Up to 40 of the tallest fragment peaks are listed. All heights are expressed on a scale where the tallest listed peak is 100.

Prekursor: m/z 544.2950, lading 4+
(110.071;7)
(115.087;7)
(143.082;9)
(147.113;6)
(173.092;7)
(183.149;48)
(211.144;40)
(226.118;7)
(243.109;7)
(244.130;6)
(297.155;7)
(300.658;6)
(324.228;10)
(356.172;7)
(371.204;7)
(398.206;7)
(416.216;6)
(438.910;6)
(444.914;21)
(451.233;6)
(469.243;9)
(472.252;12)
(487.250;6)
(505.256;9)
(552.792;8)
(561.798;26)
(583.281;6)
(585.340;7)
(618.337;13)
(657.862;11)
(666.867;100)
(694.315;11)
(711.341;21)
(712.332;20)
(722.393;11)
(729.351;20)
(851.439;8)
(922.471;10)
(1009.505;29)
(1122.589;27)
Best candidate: AATATANQIPIISAEHLTSHK, 99%
Mods: none | Mass error: +0.8 ppm | Bond coverage: 16 of 20 | Measured neutral mass: 2173.151 Da
Assigned peaks:
| m/z | ion |
|---|---|
| 110.07 | imm H |
| 115.09 | a2 |
| 143.08 | b2 |
| 147.11 | y1 |
| 173.09 | internal AT |
| 183.15 | internal IP-CO |
| 211.14 | internal IP |
| 226.12 | b3-H2O |
| 243.11 | internal NQ |
| 244.13 | b3 |
| 297.16 | b4-H2O |
| 324.23 | internal IPI |
| 371.20 | y3 |
| 398.21 | b5-H2O |
| 416.22 | b5 |
| 444.91 | y12+++ |
| 451.23 | internal AEHL |
| 469.24 | b6-H2O |
| 472.25 | y4 |
| 487.25 | b6 |
| 505.26 | y9++ |
| 552.79 | y10-H2O++ |
| 561.80 | y10++ |
| 583.28 | b7-H2O |
| 585.34 | y5 |
| 618.34 | y11++ |
| 657.86 | y12-H2O++ |
| 666.87 | y12++ |
| 711.34 | b8-H2O |
| 712.33 | b8-NH3 |
| 722.39 | y6 |
| 729.35 | b8 |
| 851.44 | y7 |
| 922.47 | y8 |
| 1009.51 | y9 |
| 1122.59 | y10 |

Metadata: The specimen is from Homo sapiens. For these spectra the fragmentation method was HCD.